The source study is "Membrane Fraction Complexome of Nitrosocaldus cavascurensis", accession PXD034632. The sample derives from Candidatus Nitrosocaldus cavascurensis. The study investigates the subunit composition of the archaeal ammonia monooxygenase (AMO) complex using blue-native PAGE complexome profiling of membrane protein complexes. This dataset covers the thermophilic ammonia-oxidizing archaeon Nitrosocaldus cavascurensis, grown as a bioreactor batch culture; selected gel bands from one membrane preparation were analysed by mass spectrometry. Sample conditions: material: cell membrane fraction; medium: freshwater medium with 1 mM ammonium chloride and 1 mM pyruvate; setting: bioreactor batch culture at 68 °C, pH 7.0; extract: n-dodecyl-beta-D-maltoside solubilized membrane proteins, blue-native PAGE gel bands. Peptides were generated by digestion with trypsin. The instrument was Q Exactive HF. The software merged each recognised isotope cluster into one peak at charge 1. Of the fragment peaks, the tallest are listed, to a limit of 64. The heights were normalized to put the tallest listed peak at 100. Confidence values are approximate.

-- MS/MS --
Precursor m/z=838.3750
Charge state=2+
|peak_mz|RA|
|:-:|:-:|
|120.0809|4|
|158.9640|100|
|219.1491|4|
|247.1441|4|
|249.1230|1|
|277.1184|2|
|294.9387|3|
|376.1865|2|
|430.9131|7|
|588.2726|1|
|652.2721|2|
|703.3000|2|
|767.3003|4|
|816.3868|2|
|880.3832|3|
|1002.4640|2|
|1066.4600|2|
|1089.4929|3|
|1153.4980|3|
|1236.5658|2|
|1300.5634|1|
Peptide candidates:
* VFEFSWLDSM(ox)NER: 0.99
Modifications: oxidation on M10; Monoisotopic mass: 1674.7348 Da; Bond coverage: 7 of 12; Species: Candidatus Nitrosocaldus; Measured neutral mass: 1674.735 Da; Residues the ladder does not order: V1-F2, S9-R13
Fragment matches: 219.1491 = a2+, 247.1441 = b2+, 120.0809 = Imm-F, 767.3003 = y6+, 1089.4929 = y9-CH4SO+, 880.3832 = y7+, 1153.4980 = y9+, 1066.4600 = y8+, 703.3000 = y6-CH4SO+, 1236.5658 = y10-CH4SO+, 376.1865 = b3+, 816.3868 = y7-CH4SO+, 1002.4640 = y8-CH4SO+, 652.2721 = y5+, 1300.5634 = y10+, 588.2726 = y5-CH4SO+